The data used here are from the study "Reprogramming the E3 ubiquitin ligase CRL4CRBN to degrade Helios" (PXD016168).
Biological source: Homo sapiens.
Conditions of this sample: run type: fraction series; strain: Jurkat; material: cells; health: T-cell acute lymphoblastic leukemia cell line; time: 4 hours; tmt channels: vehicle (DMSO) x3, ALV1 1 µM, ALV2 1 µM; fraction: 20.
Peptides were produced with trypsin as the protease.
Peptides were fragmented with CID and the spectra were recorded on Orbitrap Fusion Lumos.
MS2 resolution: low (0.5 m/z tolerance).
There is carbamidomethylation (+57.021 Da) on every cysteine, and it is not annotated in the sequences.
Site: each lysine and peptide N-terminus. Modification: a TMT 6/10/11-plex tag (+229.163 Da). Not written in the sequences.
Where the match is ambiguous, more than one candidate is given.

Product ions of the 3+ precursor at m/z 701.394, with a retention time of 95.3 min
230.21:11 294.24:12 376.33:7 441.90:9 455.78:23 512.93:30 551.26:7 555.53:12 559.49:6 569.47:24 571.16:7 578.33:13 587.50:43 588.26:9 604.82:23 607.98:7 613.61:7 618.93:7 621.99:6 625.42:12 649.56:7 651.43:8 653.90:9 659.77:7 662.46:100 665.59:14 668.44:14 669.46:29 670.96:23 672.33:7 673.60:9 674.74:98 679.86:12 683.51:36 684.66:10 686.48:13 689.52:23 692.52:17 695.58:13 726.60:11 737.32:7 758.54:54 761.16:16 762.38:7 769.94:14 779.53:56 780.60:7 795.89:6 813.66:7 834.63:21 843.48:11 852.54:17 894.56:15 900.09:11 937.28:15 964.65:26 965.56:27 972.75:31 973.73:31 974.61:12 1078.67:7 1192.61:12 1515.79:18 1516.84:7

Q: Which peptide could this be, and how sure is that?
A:
1) KPPENLADQSFLER (0.99)

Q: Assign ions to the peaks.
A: 662.46: b8 2+; 779.53: y6; 758.54: y13 2+; 587.50: b1; 512.93: b5 2+; 965.56: y8; 964.65: b13 2+; 569.47: b6 2+; 455.78: b4 2+; 604.82: b7 2+; 834.63: b11-H2O 2+; 1515.79: y13; 761.16: b10-H2O 2+; 894.56: y7; 769.94: b10 2+; 695.58: prec-H2O 3+; 1192.61: y10; 294.24: b1 2+; 726.60: b9 2+; 900.09: b12 2+; 843.48: b11 2+; 651.43: y5; 1078.67: y9; 780.60: y6 iso1; 1516.84: y13 iso1; 559.49: a1

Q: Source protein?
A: Uncharacterized aarF domain-containing protein kinase 2 (ADCK2, Q7Z695), residues 262 to 275.

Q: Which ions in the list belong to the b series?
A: b1, b4, b5, b6, b7, b8, b9, b10, b11, b12 and b13.

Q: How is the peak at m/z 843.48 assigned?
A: The identity of the m/z 843.48 peak is b11 2+: the first 11 residues (KPPENLADQSF), charge 2+.

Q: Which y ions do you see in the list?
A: y5, y6, y7, y8, y9, y10 and y13.